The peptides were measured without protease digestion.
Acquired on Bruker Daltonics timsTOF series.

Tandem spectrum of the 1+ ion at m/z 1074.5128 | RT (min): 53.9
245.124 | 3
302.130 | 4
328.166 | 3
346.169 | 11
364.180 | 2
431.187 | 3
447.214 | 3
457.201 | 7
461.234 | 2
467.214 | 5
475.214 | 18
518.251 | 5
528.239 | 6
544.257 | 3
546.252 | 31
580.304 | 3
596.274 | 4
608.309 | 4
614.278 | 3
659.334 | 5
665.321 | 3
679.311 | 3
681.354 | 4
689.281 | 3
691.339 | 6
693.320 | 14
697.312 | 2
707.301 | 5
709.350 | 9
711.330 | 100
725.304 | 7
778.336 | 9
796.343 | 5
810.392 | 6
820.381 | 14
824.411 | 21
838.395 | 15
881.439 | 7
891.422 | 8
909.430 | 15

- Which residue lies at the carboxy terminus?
  Phenylalanine, written F.

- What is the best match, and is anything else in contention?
  SYLPFTEAF
Certainty: secure, 99%

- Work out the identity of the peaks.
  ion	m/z
y(6)	711.330
internal-PFTEA	546.252
y(7)	824.411
internal-PFTE	475.214
b(7)	838.395
b(8)	909.430
y(6)-H2O	693.320
b(7)-H2O	820.381
internal-PFT	346.169
b(6)	709.350
b(8)-H2O	891.422
a(8)	881.439
a(7)	810.392
b(6)-H2O	691.339
y(4)	467.214
y(5)-H2O	596.274
b(5)	608.309
a(6)	681.354
internal-TEA	302.130
internal-PFT-H2O	328.166
a(5)	580.304
y(5)	614.278
internal-PF	245.124
b(4)	461.234
b(3)	364.180

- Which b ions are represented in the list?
  b3, b4, b5, b6, b7 and b8.